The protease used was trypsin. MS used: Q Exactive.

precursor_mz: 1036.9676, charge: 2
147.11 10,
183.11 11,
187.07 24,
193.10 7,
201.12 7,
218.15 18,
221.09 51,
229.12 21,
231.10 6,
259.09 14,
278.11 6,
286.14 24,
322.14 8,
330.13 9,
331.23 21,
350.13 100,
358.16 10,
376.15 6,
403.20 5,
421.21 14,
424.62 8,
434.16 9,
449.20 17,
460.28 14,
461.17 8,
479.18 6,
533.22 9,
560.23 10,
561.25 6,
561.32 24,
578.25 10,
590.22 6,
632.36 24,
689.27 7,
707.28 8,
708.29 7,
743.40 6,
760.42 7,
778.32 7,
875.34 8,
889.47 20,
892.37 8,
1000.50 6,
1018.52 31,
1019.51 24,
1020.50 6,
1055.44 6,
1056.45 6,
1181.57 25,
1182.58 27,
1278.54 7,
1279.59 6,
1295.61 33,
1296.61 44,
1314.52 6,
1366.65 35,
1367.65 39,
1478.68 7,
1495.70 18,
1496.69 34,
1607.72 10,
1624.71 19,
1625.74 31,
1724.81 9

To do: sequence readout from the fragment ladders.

Neutral mass 2071.921 Da (precursor m/z 1036.9676, 2+).

y series read C-terminus first; origin at water plus a proton (19.018):
y1 147.11: +128.09 = K
y2 218.15: +71.04 = A
y3 331.23: +113.08 = L/I
y4 460.28: +129.05 = E
y5 561.32: +101.04 = T
y6 632.36: +71.04 = A
y7 760.42: +128.06 = Q
y8 889.47: +129.05 = E
y9 1018.52: +129.05 = E
y10 1181.57: +163.05 = Y
y11 1295.61: +114.04 = N
y12 1366.65: +71.04 = A
y13 1495.70: +129.05 = E
From: last y ion; to: whole peptide (MH+); difference: 577.23 = a gap, not read here

Here is the b series, read from the N-terminus and starting from a proton (1.007):
b2 221.09: +220.08 = possibly G + Y
b3 350.13: +129.04 = E
b4 449.20: +99.07 = V
b5 578.25: +129.05 = E
b6 707.28: +129.03 = E
b7 778.32: +71.04 = A
b8 892.37: +114.05 = N
b9 1055.44: +163.07 = Y

That gives [gap 220.08]EVEEANYEEQATELAK; these steps do not settle the rest. I and L are not distinguished.

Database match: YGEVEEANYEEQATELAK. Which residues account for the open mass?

YG weighs 220.085, for the gap of 220.08.
The whole peptide comes to 2071.922 Da, against 2071.921 measured.

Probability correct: 0.99
Annotation:
- 147.11: y1
- 187.07: int(GE)
- 193.10: a2
- 201.12: y2-NH3
- 218.15: y2
- 221.09: b2
- 229.12: int(EV)
- 231.10: int(TE)
- 259.09: int(EE)
- 278.11: int(NY)
- 286.14: int(GEV)
- 322.14: a3
- 330.13: int(EEA)
- 331.23: y3
- 350.13: b3
- 358.16: int(EVE)
- 421.21: a4
- 449.20: b4
- 460.28: y4
- 560.23: b5-H2O
- 561.32: y5
- 578.25: b5
- 632.36: y6
- 689.27: b6-H2O
- 707.28: b6
- 743.40: y7-NH3
- 760.42: y7
- 778.32: b7
- 875.34: b8-NH3
- 889.47: y8
- 892.37: b8
- 1000.50: y9-H2O
- 1018.52: y9
- 1055.44: b9
- 1181.57: y10
- 1182.58: y10 M+1
- 1295.61: y11
- 1296.61: y11 M+1
- 1366.65: y12
- 1367.65: y12 M+1
- 1478.68: y13-NH3
- 1495.70: y13
- 1607.72: y14-NH3
- 1624.71: y14